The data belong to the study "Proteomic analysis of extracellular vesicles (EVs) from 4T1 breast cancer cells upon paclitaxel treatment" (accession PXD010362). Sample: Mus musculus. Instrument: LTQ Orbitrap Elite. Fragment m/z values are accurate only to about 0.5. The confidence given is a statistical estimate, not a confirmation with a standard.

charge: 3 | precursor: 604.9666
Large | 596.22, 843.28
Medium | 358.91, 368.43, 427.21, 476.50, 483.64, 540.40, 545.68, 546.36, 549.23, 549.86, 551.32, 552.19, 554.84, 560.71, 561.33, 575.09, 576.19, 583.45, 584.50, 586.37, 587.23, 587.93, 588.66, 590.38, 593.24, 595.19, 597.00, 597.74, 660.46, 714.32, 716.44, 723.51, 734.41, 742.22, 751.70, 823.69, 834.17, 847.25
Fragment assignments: no assignments
Potential peptides: unidentified